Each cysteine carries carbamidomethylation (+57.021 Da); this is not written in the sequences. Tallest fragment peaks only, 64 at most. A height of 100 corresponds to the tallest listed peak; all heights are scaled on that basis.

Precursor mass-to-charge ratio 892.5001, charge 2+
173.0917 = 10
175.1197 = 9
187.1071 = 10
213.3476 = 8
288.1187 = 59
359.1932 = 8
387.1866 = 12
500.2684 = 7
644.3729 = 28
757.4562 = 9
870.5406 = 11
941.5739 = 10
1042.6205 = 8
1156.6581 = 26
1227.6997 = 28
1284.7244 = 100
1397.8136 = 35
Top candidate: TADVLGANTALIGLAIDR (confidence 0.99)
Modifications: none; Calculated monoisotopic mass: 1782.9840 Da; Error: +0.9 ppm; Intensity explained: 95%; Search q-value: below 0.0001; Precursor neutral mass: 1782.986 Da; Order not shown by the fragments: T1-A2, G13-D17
Peaks accounted for: 175.1197 (y1), 644.3729 (y6), 757.4562 (y7), 870.5406 (y8), 941.5739 (y9), 1042.6205 (y10), 1156.6581 (y11), 1227.6997 (y12), 1284.7244 (y13), 1397.8136 (y14), 173.0917 (b2), 288.1187 (b3), 387.1866 (b4), 500.2684 (b5), 359.1932 (a4)

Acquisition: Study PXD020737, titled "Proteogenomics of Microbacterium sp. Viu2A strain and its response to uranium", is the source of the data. The specimen is from Microbacterium sp. Experimental condition: strain: Viu2A. The digest was prepared with trypsin. The experiment used Q Exactive HF as its mass spectrometer.